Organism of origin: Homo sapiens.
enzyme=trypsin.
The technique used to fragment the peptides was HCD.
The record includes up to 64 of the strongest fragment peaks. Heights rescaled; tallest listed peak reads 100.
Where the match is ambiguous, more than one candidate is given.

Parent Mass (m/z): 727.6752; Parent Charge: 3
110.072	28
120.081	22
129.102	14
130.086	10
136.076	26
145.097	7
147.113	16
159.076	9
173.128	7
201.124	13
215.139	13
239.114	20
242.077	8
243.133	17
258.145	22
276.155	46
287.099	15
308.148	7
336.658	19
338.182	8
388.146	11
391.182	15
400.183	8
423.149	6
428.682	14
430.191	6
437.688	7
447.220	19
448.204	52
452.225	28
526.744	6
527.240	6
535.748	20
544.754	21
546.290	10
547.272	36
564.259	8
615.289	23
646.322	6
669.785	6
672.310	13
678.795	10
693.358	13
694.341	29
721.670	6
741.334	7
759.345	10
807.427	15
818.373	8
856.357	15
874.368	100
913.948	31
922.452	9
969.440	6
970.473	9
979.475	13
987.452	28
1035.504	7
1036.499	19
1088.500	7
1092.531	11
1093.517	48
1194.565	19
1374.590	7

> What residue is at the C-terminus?
That is lysine (K).

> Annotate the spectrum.
* 147.113 = y1 +K
* 276.155 = y2 +E
* 391.182 = y3 +N[Deamidated]
* 448.204 = y4 +G
* 547.272 = y5 +V
* 694.341 = y6 +F
* 807.427 = y7 +L
* 922.452 = y8 +D
* 979.475 = y9 +G
* 1036.499 = y10 +G
* 1093.517 = y11 +G
* 1194.565 = y12 +T
* 239.114 = b2 +HT
* 338.182 = b3 +V
* 452.225 = b4 +N
* 615.289 = b5 +Y
* 308.148 = b5²⁺
* 672.310 = b6 +G
* 336.658 = b6²⁺
* 759.345 = b7 +S
* 874.368 = b8 +D
* 437.688 = b8²⁺
* 987.452 = b9 +L
* 1088.500 = b10 +T
* 544.754 = b10²⁺
* 1374.590 = b14
* 129.102 = y1-H2O
* 130.086 = y1-NH3
* 258.145 = y2-H2O
* 430.191 = y4-H2O
* 741.334 = b7-H2O
* 856.357 = b8-H2O
* 428.682 = b8-H2O²⁺
* 969.440 = b9-H2O
* 535.748 = b10-H2O²⁺
* 564.259 = b11-H2O²⁺
* 678.795 = b14-H2O²⁺
* 721.670 = precursor-H2O³⁺
* 159.076 = internal TG
* 173.128 = internal TV-CO
* 201.124 = internal TV
* 215.139 = internal LT
* 287.099 = internal GGGD
* 423.149 = internal YGSD
* 110.072 = Imm-H
* 120.081 = Imm-F
* 136.076 = Imm-Y

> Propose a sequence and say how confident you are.
HTVNYGSDLTGGGDLFVGN[Deamidated]EK
Estimated probability: 99%